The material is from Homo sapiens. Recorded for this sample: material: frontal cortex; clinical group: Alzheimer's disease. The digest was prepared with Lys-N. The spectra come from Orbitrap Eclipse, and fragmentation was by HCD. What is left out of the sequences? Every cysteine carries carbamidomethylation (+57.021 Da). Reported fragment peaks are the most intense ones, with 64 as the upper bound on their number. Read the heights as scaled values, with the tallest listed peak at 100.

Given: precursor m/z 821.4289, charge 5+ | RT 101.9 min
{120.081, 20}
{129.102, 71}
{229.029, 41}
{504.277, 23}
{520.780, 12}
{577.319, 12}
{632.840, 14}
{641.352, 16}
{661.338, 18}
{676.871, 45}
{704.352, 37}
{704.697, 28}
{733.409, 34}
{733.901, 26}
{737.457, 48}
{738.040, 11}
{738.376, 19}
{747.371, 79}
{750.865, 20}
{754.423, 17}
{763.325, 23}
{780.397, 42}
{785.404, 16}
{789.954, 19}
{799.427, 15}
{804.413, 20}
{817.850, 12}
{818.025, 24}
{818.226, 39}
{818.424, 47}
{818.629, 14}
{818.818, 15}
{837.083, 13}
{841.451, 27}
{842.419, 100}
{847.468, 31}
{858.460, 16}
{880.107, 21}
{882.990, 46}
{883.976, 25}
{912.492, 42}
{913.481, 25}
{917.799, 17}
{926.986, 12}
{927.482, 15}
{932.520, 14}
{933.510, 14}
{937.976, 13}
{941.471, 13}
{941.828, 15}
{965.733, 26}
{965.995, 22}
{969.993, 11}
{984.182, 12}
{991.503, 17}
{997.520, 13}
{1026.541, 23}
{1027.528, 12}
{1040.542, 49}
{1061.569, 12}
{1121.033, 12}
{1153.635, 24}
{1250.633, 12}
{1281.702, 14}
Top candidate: KVQSLQDEVAFLRSNHEEEVADLLAQIQASHITVER - 0.99
Molecular formula: C177H288N52O60
Calculated mass: 4102.1083 Da
Error: -0.1 ppm
Share of listed intensity explained: 65%
Backbone bonds with an ion: 19 of 35
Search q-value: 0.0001
Precursor neutral mass: 4102.108 Da
Residues whose order the peaks leave open: K1-D7, E8-V9, A10-N15, H31-I32, T33-R36
Ion assignments: y4 (504.277) | y6 (754.423) | y7 (841.451) | y8 (912.492) | y9 (1040.542) | y9^2 (520.780) | y10 (1153.635) | y10^2 (577.319) | y11 (1281.702) | y11^2 (641.352) | y12^2 (676.871) | y13^2 (733.409) | y14^2 (789.954) | y15^2 (847.468) | y16^2 (882.990) | y17^2 (932.520) | y19^2 (1061.569) | b7 (799.427) | b9 (1027.528) | b15^2 (858.460) | b16^2 (926.986) | b17^2 (991.503) | b17^3 (661.338) | b18^3 (704.352) | b19^3 (747.371) | b20^3 (780.397) | b22^3 (842.419) | b23^3 (880.107) | b24^3 (917.799) | b25^3 (941.471) | b26^3 (984.182) | y11-NH3^2 (632.840) | prec-NH3^5 (818.025) | prec^4 (1026.541) | immonium F (120.081) | prec-NH3^5 13C (818.226) | prec-NH3^5 13C2 (818.424) | prec-NH3^5 13C3 (818.629) | b16^2 13C (927.482)